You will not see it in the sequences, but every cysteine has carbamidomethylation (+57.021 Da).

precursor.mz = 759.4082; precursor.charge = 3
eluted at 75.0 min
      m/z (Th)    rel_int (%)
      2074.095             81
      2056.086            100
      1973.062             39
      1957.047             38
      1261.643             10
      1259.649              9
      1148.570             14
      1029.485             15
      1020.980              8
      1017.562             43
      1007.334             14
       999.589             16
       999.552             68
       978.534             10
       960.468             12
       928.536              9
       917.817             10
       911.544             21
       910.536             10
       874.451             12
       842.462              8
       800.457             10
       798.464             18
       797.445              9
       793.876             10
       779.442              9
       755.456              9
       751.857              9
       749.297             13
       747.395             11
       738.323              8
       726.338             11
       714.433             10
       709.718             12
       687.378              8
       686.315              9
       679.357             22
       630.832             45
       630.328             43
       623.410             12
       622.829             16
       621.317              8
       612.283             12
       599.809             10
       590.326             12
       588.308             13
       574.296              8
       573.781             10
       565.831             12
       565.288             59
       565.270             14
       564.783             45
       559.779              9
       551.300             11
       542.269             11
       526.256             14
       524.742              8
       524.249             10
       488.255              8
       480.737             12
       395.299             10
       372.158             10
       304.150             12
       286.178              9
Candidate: TADEKNTSLSVLPIVGTFVTPS (85%)
Molecular formula: C101H166N24O35 | Calculated mass: 2275.1947 Da | Precursor mass error: +3.5 ppm | Backbone bonds with an ion: 6 of 21 | Taxon: Flavobacterium johnsoniae | Specificity: one end was not made by the enzyme | Residues the ladder does not order: T1-L9, P13-V19, P21-S22
Fragment matches: 304.15 y3; 372.16 b7-NH3^2; 480.74 b9^2; 524.25 b10^2; 564.78 b11-H2O^2; 565.27 b11-NH3^2; 565.29 b11-H2O^2 iso1; 573.78 b11^2; 621.32 b12-H2O^2; 630.33 b12^2; 630.83 b12^2 iso1; 960.47 b9; 978.53 b19-NH3^2; 999.55 y10-H2O; 1017.56 y10; 1029.49 b10-H2O; 1259.65 b12; 1973.06 b19; 2056.09 b20-H2O; 2074.10 b20

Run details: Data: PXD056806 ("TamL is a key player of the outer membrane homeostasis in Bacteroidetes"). Species of origin: Flavobacterium johnsoniae. Sample conditions: medium: CYE medium. Proteins were proteolysed with trypsin. What were the spectra measured on? timsTOF Pro.